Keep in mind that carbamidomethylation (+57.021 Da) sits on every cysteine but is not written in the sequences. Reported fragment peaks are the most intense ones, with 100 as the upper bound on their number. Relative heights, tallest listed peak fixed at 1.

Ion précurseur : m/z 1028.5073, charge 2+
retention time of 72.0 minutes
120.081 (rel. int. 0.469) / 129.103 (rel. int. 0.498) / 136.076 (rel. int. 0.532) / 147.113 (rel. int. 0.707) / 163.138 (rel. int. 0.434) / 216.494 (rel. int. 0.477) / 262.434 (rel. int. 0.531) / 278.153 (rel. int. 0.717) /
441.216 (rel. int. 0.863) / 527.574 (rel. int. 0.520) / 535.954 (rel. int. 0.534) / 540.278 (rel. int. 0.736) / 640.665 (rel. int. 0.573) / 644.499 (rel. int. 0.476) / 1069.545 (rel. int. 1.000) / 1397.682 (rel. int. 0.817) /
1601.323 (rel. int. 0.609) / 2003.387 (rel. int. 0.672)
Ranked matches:
  [Delta:H(2)C(2)]-RLEDLSESIVNDFAYMK 0.35
Neutral mass: 2055.000 Da
Peak labels:
147.11  y1
278.15  y2
441.22  y3
540.28  b4
1069.55  b9
1397.68  b12
129.10  y1-H2O
120.08  F immonium
136.08  Y immonium

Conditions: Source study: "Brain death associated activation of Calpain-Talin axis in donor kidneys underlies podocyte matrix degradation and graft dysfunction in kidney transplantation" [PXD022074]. The sample was prepared from Homo sapiens. Conditions of this sample: run type: fraction series; material: kidney cortex biopsy, pooled; fraction: gel slice 21. The protease here was trypsin. The peptides were measured on Q Exactive HF.